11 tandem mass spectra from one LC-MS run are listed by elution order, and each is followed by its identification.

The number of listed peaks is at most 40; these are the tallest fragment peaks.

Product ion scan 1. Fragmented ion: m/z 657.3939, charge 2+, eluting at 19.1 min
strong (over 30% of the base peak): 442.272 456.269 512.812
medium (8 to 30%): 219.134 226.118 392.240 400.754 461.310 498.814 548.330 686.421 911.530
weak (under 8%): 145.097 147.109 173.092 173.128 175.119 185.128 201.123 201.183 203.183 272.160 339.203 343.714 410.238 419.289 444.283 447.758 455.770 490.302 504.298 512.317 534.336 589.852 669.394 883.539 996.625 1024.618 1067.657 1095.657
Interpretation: (itraq8)-RPQPQLATV
Certainty: very strong
Mass error: -2.8 ppm; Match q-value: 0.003; Precursor neutral mass: 1312.773 Da
Fragment matches:
219.134,y2
461.310,b1
686.421,b3
392.240,b4^2+
911.530,b5
456.269,b5^2+
1024.618,b6
512.812,b6^2+
1095.657,b7
548.330,b7^2+
201.123,y2-H2O
272.160,y3-H2O
669.394,b3-NH3
447.758,b5-NH3^2+
504.298,b6-NH3^2+
589.852,b8-H2O^2+
883.539,a5
996.625,a6
1067.657,a7
145.097,AT-CO internal
173.092,AT internal
185.128,LA internal
226.118,PQ internal
339.203,PQL internal
410.238,PQLA internal

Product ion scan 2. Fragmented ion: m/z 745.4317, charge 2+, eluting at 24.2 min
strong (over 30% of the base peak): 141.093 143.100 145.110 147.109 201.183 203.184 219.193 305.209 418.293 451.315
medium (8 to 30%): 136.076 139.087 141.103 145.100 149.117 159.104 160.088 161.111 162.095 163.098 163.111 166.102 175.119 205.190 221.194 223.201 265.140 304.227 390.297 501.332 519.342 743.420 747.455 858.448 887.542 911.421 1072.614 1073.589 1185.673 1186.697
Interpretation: (itraq8)-ITIDYEK(itraq8)
Certainty: strong
Mass error: -10.8 ppm; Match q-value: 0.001; Precursor neutral mass: 1488.849 Da
Fragment matches:
451.315,y1
743.420,y3
858.448,y4
418.293,b1
519.342,b2
747.455,b4
501.332,b2-H2O
390.297,a1
136.076,Imm-Y
305.209,intact tag

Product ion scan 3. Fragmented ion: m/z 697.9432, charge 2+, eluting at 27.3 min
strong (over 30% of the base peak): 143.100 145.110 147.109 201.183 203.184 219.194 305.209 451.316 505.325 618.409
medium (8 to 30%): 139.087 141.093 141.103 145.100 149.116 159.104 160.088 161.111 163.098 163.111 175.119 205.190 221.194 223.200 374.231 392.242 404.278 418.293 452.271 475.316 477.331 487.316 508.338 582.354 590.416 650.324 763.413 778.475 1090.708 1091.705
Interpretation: (itraq8)-LGLAIDGK(itraq8)
Certainty: strong
Mass error: -2.6 ppm; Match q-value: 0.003; Precursor neutral mass: 1393.872 Da
Fragment matches:
451.316,y1
508.338,y2
418.293,b1
475.316,b2
452.271,y6-NH3^2+

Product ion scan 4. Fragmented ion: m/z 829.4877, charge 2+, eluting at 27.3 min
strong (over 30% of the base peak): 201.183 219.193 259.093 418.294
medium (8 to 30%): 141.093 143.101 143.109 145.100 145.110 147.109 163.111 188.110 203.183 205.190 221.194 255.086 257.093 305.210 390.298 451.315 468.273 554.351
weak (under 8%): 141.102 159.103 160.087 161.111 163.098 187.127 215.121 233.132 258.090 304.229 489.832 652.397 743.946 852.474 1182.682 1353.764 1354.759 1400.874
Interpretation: (itraq8)-YLAAELGGQK(itraq8)
Certainty: strong
Mass error: -3.1 ppm; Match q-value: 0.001; Precursor neutral mass: 1656.961 Da
Fragment matches:
451.315,y1
468.273,b1
652.397,b3
852.474,b5
305.210,intact tag

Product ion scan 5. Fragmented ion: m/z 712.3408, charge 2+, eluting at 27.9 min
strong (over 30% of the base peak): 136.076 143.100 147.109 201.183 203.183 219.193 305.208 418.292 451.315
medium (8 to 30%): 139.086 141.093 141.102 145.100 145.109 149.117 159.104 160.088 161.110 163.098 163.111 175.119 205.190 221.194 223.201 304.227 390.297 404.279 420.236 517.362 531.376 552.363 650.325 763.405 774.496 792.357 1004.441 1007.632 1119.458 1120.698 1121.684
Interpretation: (itraq8)-DEENYFFR
Certainty: strong
Mass error: -3.7 ppm; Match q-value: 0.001; Precursor neutral mass: 1422.667 Da
Fragment matches:
175.119,y1
1004.441,y7
420.236,b1
792.357,b4
650.325,a3
136.076,Imm-Y

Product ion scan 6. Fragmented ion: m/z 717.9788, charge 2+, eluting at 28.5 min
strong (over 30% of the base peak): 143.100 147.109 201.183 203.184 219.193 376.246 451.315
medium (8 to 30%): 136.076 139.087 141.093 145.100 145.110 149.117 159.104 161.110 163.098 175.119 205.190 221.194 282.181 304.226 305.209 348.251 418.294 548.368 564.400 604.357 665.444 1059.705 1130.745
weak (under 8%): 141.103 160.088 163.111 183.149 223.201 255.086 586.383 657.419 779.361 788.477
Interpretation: (itraq8)-APLALTLK(itraq8)
Certainty: very strong
Mass error: -0.0 ppm; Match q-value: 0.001; Precursor neutral mass: 1433.943 Da
Fragment matches:
451.315,y1
564.400,y2
665.444,y3
1059.705,y7
376.246,b1
586.383,b3
657.419,b4
348.251,a1
282.181,PLA internal
305.209,intact tag

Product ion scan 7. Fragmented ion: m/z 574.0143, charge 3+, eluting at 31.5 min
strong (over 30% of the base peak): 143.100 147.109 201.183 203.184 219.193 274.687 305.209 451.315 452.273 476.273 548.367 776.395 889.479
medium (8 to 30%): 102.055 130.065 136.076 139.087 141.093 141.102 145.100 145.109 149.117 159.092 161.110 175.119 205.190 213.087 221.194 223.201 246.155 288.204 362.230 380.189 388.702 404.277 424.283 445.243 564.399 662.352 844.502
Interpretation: (itraq8)-GNWNIIAVPK(itraq8)
Certainty: very strong
Mass error: -4.8 ppm; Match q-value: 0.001; Precursor neutral mass: 1719.021 Da
Fragment matches:
451.315,y1
548.367,y2
274.687,y2^2+
362.230,b1
476.273,b2
662.352,b3
776.395,b4
889.479,b5
159.092,Imm-W
305.209,intact tag

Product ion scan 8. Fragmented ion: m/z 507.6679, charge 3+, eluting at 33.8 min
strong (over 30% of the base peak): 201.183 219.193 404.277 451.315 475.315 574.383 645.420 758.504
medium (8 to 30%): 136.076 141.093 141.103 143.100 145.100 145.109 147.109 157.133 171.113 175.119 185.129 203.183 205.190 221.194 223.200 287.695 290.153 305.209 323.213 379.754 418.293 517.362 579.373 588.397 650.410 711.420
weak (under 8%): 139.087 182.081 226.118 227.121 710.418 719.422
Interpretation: (itraq8)-VAVAILAAGK(itraq8)
Certainty: very strong
Mass error: -6.1 ppm; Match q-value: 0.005; Precursor neutral mass: 1519.982 Da
Fragment matches:
451.315,y1
579.373,y3
650.410,y4
404.277,b1
475.315,b2
574.383,b3
645.420,b4
758.504,b5
157.133,AI-CO internal
171.113,AV internal
185.129,AI internal
305.209,intact tag

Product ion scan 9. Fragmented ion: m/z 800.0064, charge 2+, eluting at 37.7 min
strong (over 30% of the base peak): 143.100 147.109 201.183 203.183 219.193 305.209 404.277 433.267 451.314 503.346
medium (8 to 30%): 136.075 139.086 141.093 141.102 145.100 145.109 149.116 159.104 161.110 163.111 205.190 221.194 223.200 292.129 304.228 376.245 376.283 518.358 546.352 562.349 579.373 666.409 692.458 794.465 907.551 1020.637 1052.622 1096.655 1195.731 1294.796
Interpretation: (itraq8)-VVYQLLQK(itraq8)
Certainty: very strong
Mass error: -2.1 ppm; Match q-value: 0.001; Precursor neutral mass: 1597.998 Da
Fragment matches:
451.314,y1
579.373,y2
692.458,y3
1096.655,y6
1195.731,y7
404.277,b1
503.346,b2
666.409,b3
794.465,b4
907.551,b5
1020.637,b6
562.349,y2-NH3
376.283,a1
136.075,Imm-Y
305.209,intact tag

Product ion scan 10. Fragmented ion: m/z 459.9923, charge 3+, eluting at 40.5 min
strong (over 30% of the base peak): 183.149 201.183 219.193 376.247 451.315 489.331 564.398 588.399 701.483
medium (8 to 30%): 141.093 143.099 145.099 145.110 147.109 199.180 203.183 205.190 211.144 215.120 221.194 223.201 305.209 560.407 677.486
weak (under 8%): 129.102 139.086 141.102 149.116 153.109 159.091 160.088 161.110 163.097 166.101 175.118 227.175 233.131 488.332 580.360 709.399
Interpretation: (itraq8)-AIVLLLK(itraq8)
Certainty: very strong
Mass error: -2.1 ppm; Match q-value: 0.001; Precursor neutral mass: 1376.955 Da
Fragment matches:
451.315,y1
564.398,y2
677.486,y3
376.247,b1
489.331,b2
588.399,b3
701.483,b4
560.407,a3
199.180,LL-CO internal
227.175,LL internal
305.209,intact tag

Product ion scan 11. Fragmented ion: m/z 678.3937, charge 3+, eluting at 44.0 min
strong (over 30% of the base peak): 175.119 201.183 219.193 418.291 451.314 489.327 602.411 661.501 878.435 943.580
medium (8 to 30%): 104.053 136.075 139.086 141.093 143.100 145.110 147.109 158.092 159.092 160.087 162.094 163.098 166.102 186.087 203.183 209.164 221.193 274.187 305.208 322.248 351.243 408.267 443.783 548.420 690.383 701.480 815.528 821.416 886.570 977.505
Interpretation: (itraq8)-IALVNAGIVGMTVSEVR
Certainty: very strong
Mass error: -3.2 ppm; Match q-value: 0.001; Precursor neutral mass: 2032.159 Da
Fragment matches:
175.119,y1
274.187,y2
690.383,y6
821.416,y7
878.435,y8
977.505,y9
418.291,b1
489.327,b2
602.411,b3
701.480,b4
815.528,b5
886.570,b6
943.580,b7
158.092,y1-NH3
186.087,NA internal
104.053,Imm-M

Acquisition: The sample under study is from Microcystis aeruginosa. The sample: strain: FACHB-905; material: cells; medium: BG-11 with varied phosphorus; time: 7 days; mixed conditions: phosphorus 5.4 mg/L (2 replicates), 0.054 mg/L (3 replicates), 0 mg/L (3 replicates); fraction: SCX fraction 6. Peptides were generated by digestion with trypsin. For these measurements the instrument was Q Exactive HF and fragmentation was done by HCD.